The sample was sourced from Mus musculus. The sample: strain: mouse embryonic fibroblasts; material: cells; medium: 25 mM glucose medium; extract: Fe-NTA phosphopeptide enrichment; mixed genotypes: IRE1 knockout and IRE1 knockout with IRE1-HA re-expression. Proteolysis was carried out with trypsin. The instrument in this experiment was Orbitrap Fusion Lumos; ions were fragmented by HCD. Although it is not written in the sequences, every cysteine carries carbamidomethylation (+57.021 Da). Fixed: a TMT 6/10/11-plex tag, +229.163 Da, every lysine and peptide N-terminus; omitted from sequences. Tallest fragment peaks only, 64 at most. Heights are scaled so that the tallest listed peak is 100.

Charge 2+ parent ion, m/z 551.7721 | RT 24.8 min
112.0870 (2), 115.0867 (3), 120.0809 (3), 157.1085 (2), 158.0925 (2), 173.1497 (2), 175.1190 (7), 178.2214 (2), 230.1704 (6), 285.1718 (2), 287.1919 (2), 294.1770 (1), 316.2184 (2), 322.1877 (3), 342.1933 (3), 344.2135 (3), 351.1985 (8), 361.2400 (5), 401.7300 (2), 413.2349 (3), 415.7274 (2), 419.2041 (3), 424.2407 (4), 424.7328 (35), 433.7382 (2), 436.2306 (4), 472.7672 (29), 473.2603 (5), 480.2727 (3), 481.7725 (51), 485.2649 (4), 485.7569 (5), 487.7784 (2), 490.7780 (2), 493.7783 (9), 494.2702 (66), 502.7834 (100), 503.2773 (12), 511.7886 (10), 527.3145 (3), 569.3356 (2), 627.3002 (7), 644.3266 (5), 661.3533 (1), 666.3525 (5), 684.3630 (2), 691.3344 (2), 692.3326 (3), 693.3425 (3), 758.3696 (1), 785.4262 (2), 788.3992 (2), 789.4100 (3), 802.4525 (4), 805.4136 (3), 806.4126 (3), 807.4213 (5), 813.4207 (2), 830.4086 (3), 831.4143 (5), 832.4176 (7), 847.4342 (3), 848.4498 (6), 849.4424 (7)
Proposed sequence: GGS(ph)RNFR
How sure: high
PTMs: phosphorylation on S3
Chemical formula: C40[13C]4H73N15[15N]O15P
Mass error: +1.2 ppm
Share of listed intensity explained: 30%
Cleavages seen: 5 of 6
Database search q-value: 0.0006
From protein: Nucleolar RNA helicase 2 (Ddx21, Q9JIK5)
Residues the ladder does not order: S3-R4
Assigned peaks: 175.1190 y1; 322.1877 y2; 436.2306 y3; 287.1919 b1; 344.2135 b2; 157.1085 y1-H2O; 158.0925 y1-NH3; 419.2041 y3-NH3; 661.3533 y5-H3PO4; 413.2349 b3-H3PO4; 569.3356 b4-H3PO4; 285.1718 b4-H3PO4 2+; 342.1933 b5-H3PO4 2+; 415.7274 b6-H3PO4 2+; 316.2184 a2; 502.7834 prec-H3PO4 2+; 112.0870 imm. R-NH3; 120.0809 imm. F; 230.1704 cleaved tag